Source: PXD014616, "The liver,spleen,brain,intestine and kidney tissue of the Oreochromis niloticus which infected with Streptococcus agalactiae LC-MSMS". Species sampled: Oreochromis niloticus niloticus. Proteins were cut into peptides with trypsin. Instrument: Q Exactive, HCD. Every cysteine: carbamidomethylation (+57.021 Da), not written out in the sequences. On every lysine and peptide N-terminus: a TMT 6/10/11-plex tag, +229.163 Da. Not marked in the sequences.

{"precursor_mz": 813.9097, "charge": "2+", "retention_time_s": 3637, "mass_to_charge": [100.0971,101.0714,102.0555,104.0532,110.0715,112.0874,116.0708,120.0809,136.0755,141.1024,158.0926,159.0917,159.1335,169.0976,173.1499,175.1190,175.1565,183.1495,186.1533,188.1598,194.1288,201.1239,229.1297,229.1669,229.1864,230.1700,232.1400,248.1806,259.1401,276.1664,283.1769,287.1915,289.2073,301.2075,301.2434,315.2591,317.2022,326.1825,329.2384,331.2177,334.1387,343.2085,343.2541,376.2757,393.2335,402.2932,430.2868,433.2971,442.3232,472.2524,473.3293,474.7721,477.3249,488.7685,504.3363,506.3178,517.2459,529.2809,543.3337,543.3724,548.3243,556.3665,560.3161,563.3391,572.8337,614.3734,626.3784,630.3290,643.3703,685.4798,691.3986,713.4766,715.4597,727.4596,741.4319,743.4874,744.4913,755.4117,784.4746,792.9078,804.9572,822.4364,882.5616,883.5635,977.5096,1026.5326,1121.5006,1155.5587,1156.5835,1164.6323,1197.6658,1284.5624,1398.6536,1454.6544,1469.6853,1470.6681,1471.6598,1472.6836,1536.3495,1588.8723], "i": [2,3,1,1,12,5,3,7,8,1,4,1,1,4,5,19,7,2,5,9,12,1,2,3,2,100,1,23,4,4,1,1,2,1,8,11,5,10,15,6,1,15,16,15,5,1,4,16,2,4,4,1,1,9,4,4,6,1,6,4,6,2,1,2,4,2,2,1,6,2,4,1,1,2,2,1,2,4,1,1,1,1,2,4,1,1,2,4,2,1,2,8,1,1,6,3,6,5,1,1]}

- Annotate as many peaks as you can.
  imm Q 101.0714 | imm E 102.0555 | imm M 104.0532 | imm R-NH3 112.0874 | imm F 120.0809 | imm Y 136.0755 | y1-NH3 158.0926 | y1 175.1190 | y2-NH3 229.1297 | whole tag 230.1700 | a1 315.2591 | y3-NH3 326.1825 | int FGE 334.1387 | y3 343.2085 | b1 343.2541 | y4 472.2524 | b2 506.3178 | b3 563.3391 | b4 691.3986 | b5 822.4364 | b7 1026.5326 | y10 1121.5006 | b8 1155.5587 | y11 1284.5624

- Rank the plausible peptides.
  LYGQMFGEEPAR
Reliability: almost certain

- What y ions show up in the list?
  y1, y3, y4, y10 and y11.